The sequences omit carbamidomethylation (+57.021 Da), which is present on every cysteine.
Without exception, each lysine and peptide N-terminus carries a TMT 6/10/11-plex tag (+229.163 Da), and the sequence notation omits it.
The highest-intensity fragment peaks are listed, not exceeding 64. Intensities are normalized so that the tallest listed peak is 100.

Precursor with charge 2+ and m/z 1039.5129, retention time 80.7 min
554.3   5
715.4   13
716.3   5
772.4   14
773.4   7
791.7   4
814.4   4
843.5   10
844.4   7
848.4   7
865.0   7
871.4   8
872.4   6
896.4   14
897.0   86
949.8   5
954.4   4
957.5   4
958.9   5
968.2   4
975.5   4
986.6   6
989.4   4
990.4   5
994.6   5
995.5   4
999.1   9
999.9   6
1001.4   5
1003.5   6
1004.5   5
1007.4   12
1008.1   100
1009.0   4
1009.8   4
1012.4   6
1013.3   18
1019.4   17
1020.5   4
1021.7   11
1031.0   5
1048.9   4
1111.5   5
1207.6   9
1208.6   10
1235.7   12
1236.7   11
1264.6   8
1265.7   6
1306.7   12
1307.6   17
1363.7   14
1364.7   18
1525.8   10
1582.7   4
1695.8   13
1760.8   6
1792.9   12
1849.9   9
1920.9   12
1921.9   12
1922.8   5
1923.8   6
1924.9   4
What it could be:
1. GPP(ox)GP(ox)M(ox)GPPGLAGPP(ox)GESGR: 55%
2. GP(ox)P(ox)GPM(ox)GPPGLAGPP(ox)GESGR: 5%
3. anything else: 40%
Too few site-determining ions to place the modification firmly.
Assignments (best match): {"554.3": "b4", "715.4": "y7", "716.3": "y7 13C", "772.4": "y8", "773.4": "y8 13C", "814.4": "b6", "843.5": "y9", "871.4": "b7", "872.4": "b7 13C", "896.4": "y19++", "1207.6": "y13", "1235.7": "b11", "1236.7": "b11 13C", "1264.6": "y14", "1265.7": "y14 13C", "1306.7": "b12", "1363.7": "b13"}

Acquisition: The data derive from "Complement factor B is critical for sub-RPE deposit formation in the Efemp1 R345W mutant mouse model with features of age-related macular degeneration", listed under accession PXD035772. The sample is from Mus musculus. Whole eyes minus lens; reduction, alkylation, ethanol-chloroform precipitation, trypsin digestion, TMT11 labelling, pooled, high-pH reversed-phase fractionation into 12 fractions, SPS-MS3 on Orbitrap Fusion Lumos. Proteins were digested with trypsin. The measurements used Orbitrap Fusion Lumos as the mass spectrometer and CID for fragmentation. Fragment tolerance: 0.5 m/z.